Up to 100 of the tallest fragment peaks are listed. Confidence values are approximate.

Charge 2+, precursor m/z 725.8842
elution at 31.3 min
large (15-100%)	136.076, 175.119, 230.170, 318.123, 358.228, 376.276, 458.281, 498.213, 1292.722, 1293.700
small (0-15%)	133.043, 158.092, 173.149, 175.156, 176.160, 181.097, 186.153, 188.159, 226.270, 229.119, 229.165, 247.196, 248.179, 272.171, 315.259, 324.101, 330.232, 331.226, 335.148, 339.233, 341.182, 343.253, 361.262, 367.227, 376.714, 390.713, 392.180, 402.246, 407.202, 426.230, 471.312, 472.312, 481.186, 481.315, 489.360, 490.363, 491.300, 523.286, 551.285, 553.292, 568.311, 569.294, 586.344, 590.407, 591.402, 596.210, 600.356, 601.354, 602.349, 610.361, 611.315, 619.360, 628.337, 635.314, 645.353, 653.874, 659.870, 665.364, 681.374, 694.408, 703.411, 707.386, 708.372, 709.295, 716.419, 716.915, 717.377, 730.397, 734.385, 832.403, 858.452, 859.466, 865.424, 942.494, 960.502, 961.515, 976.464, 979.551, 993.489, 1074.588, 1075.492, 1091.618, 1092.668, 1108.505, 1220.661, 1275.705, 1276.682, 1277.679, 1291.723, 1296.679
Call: (+229.16)-LN(+0.98)QMDQDK(+229.16)
Confidence: 99%
Modified residues: a TMT 6/10/11-plex tag on the N-terminus, deamidation on N2 and a TMT 6/10/11-plex tag on K8
Elemental formula: C55[13C]8H105N13[15N]2O21S
Monoisotopic mass: 1449.7539 Da
Precursor error: -0.1 ppm
Intensity explained: 32%
Protein: DNA replication licensing factor MCM2 (MCM2, P49736)
Organism: Homo sapiens
Observed mass: 1449.754 Da
Matched peaks:
tag ion	230.170
a1	315.259
b1	343.253
y1	376.276
b2	458.281
y2	491.300
b3	586.344
y3-H2O	601.354
y3	619.360
b4	717.377
y4	734.385
b5	832.403
y5	865.424
y6-NH3	976.464
y6	993.489
b7	1075.492
y7	1108.505

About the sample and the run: The biological material was derived from Homo sapiens. The sample: strain: SaOS-2; material: osteosarcoma cells; tmt mix: MST4 overexpression and empty vector control, three replicates each. enzyme=trypsin. The fragmentation method was HCD, and the measurements were made on Orbitrap Fusion.